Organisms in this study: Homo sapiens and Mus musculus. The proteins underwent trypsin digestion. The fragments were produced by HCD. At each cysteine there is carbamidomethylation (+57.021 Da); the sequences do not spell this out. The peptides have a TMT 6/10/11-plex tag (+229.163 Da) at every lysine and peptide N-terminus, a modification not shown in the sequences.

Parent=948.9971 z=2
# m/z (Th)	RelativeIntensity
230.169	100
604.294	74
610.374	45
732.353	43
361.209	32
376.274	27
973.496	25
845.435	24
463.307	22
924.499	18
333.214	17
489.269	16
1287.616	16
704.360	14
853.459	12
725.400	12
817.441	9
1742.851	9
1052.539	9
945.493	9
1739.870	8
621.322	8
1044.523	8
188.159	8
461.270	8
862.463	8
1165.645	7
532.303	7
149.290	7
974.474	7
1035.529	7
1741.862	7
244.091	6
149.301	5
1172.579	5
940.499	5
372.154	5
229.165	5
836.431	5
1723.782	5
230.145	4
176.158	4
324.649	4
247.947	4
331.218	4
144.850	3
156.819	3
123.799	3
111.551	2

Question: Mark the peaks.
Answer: 230.169 intact tag; 244.091 int(QD); 333.214 a1; 361.209 b1; 376.274 y1; 461.270 a2; 463.307 y2; 489.269 b2; 604.294 b3; 610.374 y3; 704.360 a4; 725.400 y4; 732.353 b4; 817.441 a5; 836.431 y5-NH3; 845.435 b5; 853.459 y5; 924.499 y6; 945.493 a6; 973.496 b6; 1035.529 y7-NH3; 1044.523 b7; 1165.645 y8; 1172.579 b8; 1287.616 b9

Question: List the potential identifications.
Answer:
  MQDQLQAQDFSK (confidence 99%)

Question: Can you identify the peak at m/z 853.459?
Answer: m/z 853.459, ion y5, the last 5 residues (QDFSK), charge 1+.